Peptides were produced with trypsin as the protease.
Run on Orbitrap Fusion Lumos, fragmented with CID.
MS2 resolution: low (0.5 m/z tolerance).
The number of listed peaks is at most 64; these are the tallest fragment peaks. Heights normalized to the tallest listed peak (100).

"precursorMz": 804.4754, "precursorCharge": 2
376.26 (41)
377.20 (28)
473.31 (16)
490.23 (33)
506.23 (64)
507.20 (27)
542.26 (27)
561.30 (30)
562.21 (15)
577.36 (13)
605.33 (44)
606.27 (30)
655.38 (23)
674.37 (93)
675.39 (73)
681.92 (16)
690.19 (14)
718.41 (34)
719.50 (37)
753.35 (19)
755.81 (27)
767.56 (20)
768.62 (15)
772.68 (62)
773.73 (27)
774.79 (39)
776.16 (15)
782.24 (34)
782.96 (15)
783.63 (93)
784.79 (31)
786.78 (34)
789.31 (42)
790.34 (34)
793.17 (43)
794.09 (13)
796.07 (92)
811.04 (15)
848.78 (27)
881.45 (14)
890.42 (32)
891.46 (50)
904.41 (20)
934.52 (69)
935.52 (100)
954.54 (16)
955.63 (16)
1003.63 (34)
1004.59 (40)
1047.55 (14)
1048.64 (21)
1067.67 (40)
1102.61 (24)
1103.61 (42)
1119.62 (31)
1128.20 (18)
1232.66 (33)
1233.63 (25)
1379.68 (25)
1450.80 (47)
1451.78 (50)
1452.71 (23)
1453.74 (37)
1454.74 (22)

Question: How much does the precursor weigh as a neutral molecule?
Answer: A neutral mass of 1606.936 Da follows from (m/z − 1.00728) × 2.

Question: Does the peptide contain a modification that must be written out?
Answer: Yes. Mods: a TMT 6/10/11-plex tag on the N-terminus and a TMT 6/10/11-plex tag on K10.

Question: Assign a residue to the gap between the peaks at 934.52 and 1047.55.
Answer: Measured gap 113.03 versus residue mass 113.08: a match to leucine or isoleucine (L/I).

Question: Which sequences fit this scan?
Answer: [+229.1629]-FEVLTDLANK[+229.1629], very high

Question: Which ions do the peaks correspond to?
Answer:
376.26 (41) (y1)
377.20 (28) (b1)
473.31 (16) (y2-NH3)
490.23 (33) (y2)
506.23 (64) (b2)
507.20 (27) (b2 isotope)
542.26 (27) (unassigned)
561.30 (30) (y3)
562.21 (15) (y3 isotope)
577.36 (13) (a3)
605.33 (44) (b3)
606.27 (30) (unassigned)
655.38 (23) (unassigned)
674.37 (93) (y4)
675.39 (73) (unassigned)
681.92 (16) (unassigned)
690.19 (14) (unassigned)
718.41 (34) (b4)
719.50 (37) (unassigned)
753.35 (19) (unassigned)
755.81 (27) (unassigned)
767.56 (20) (unassigned)
768.62 (15) (unassigned)
772.68 (62) (unassigned)
773.73 (27) (unassigned)
774.79 (39) (unassigned)
776.16 (15) (unassigned)
782.24 (34) (unassigned)
782.96 (15) (unassigned)
783.63 (93) (unassigned)
784.79 (31) (unassigned)
786.78 (34) (unassigned)
789.31 (42) (y5)
790.34 (34) (unassigned)
793.17 (43) (unassigned)
794.09 (13) (unassigned)
796.07 (92) (unassigned)
811.04 (15) (unassigned)
848.78 (27) (unassigned)
881.45 (14) (unassigned)
890.42 (32) (y6)
891.46 (50) (unassigned)
904.41 (20) (unassigned)
934.52 (69) (b6)
935.52 (100) (unassigned)
954.54 (16) (unassigned)
955.63 (16) (unassigned)
1003.63 (34) (y7)
1004.59 (40) (unassigned)
1047.55 (14) (b7)
1048.64 (21) (unassigned)
1067.67 (40) (unassigned)
1102.61 (24) (y8)
1103.61 (42) (unassigned)
1119.62 (31) (unassigned)
1128.20 (18) (unassigned)
1232.66 (33) (b9)
1233.63 (25) (b9 isotope)
1379.68 (25) (unassigned)
1450.80 (47) (unassigned)
1451.78 (50) (unassigned)
1452.71 (23) (unassigned)
1453.74 (37) (unassigned)
1454.74 (22) (unassigned)

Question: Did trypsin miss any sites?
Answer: No.

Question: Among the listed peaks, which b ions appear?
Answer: b1, b2, b3, b4, b6, b7 and b9.

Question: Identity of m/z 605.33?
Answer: The peak at m/z 605.33 belongs to b3, i.e. the first 3 residues (FEV), charge 1+.